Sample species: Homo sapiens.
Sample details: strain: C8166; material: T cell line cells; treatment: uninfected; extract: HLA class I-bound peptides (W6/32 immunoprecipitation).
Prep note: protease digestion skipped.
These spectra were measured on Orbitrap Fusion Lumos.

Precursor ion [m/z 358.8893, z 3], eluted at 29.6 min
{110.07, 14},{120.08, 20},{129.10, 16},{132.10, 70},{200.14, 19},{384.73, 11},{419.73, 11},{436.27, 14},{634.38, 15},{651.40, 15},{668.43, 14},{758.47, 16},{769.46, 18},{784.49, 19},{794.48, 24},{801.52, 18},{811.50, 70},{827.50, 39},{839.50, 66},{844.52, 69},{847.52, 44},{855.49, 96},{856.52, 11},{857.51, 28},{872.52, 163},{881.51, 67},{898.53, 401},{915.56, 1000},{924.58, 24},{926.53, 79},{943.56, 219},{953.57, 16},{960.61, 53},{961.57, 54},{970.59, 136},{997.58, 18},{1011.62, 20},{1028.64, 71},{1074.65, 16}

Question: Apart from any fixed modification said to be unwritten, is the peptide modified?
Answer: Negative.

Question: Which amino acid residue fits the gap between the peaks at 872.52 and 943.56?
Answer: A gap of 71.04 fits alanine (A), residue mass 71.04.

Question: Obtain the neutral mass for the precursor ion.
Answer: 1073.646 Da, obtained as 3 × (m/z − 1.00728).

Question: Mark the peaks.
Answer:
132.10	y1
847.52	y7
960.61	y8
668.43	b5
872.52	b7
943.56	b8
651.40	b5-NH3
855.49	b7-NH3
926.53	b8-NH3
200.14	a2
844.52	a7
915.56	a8
1074.65	prec
120.08	F immonium

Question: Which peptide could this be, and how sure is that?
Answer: NLRKRFGAL (99%)

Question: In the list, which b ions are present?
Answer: b5, b7 and b8.

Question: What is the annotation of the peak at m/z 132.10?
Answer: The peak at m/z 132.10 is y1: the last residue (L), charge 1+.

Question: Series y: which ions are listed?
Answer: y1, y7 and y8.

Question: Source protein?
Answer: Cyclin-dependent kinase 11A (CDK11A, Q9UQ88), residues 671 to 679 (not unique: other genes encoding it, 1).